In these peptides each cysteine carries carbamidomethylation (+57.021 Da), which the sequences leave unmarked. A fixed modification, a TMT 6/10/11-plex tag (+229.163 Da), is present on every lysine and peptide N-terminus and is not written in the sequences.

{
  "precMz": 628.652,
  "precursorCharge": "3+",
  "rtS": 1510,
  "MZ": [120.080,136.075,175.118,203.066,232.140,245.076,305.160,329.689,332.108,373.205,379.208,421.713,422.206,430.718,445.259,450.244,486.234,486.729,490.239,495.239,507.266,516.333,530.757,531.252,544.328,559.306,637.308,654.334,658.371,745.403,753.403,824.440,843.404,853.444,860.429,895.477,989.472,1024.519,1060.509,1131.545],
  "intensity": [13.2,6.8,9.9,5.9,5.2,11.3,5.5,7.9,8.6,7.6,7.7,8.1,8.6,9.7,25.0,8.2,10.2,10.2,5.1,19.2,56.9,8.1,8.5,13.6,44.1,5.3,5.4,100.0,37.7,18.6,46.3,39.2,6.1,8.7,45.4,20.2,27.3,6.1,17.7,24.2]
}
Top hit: TNVNSDEAAVFGAGFR, confident
Modified residues: only the fixed ones; Intensity explained: 82%; Bonds covered: 13 of 15; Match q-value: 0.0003; Protein match: Heat shock protein 70-like protein (CTHT_0015230, G0S1X9); Observed mass: 1882.934 Da
Fragment ions: 654.33 [y6]; 507.27 [y5]; 753.40 [y7]; 860.43 [b6]; 544.33 [b3]; 824.44 [y8]; 658.37 [b4]; 989.47 [b7]; 445.26 [b2]; 1131.55 [b9]; 895.48 [y9]; 745.40 [b5]; 1060.51 [b8]; 120.08 [immonium F]; 245.08 [internal DE]; 175.12 [y1]; 332.11 [internal SDE]; 450.24 [y4]; 516.33 [a3]; 379.21 [y3]; 843.40 [b6-NH3]; 1024.52 [y10]; 203.07 [internal SD]; 305.16 [y2-NH3]; 637.31 [y6-NH3]; 490.24 [y5-NH3]

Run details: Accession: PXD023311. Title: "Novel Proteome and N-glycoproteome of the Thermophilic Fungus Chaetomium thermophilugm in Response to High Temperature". The sample was obtained from Thermochaetoides thermophila. Sample details: strain: CGMCC 3.17990; material: mycelium; medium: CCM medium; time: 3 days growth; temperature: 30, 50 and 55 °C mixed in one TMT set; fraction: 17. Proteolytic enzyme: trypsin. Fragmentation was carried out by HCD, with Q Exactive Plus as the instrument.